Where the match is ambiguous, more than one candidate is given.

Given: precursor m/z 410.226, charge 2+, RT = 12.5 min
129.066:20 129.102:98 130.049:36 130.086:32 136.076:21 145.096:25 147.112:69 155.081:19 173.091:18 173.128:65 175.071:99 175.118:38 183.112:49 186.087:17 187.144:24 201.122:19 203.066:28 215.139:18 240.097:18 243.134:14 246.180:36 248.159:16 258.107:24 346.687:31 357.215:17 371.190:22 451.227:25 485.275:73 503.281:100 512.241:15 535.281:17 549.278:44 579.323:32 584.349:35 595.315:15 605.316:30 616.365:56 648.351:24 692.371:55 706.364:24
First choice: LTETEVK
Confidence: low
Precursor neutral mass: 818.437 Da
Matched peaks: y1-H2O 129.102, y1 147.112, y2 246.180, y1-NH3 130.086, y5 605.316, y6 706.364, a2 187.144, b2 215.139, y3-H2O 357.215

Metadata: Source organism: Arabidopsis thaliana. The enzyme used for digestion was trypsin. Recorded with HCD fragmentation (instrument: Orbitrap Exploris 480).